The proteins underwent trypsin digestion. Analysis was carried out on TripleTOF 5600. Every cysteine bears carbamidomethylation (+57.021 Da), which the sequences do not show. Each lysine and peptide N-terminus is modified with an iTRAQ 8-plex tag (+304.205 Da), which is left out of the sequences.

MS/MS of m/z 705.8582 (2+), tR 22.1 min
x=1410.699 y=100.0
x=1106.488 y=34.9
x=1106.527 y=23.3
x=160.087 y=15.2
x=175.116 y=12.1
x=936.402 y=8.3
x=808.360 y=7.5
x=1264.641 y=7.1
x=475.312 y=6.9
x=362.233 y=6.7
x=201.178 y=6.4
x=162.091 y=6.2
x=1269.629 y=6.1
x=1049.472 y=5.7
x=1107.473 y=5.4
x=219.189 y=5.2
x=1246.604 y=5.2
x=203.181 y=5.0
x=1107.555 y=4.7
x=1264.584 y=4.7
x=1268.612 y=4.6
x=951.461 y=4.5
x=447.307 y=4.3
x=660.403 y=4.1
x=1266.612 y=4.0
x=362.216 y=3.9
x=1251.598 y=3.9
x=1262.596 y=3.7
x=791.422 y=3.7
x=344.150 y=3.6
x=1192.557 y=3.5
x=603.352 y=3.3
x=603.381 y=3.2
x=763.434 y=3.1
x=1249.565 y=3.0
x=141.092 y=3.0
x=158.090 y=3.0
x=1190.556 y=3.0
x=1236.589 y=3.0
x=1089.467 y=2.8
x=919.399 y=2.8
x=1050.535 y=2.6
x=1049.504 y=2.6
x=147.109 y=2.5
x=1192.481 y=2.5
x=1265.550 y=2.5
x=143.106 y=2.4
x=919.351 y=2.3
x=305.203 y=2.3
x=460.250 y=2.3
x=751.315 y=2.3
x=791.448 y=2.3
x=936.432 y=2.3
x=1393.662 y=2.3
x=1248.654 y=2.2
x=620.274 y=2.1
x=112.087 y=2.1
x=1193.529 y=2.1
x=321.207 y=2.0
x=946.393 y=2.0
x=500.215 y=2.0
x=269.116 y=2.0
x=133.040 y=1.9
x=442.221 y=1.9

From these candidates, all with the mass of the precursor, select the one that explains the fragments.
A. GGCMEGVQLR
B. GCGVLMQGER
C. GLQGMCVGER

Which one? C, GLQGMCVGER. Series b and y, matched ions: 4 for A, 8 for B and 16 for C.

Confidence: very high
Peak assignments: 1410.699: p; 175.116: y1; 936.402: y8; 808.360: y7; 475.312: b2; 362.233: b1; 1049.472: y9; 1107.555: b8; 951.461: b6; 660.403: b4; 344.150: y3-NH3; 603.381: b3; 158.090: y1-NH3; 1236.589: b9; 1050.535: b7; 460.250: y4; 751.315: y6; 791.448: b5; 620.274: y5; 112.087: imm R-NH3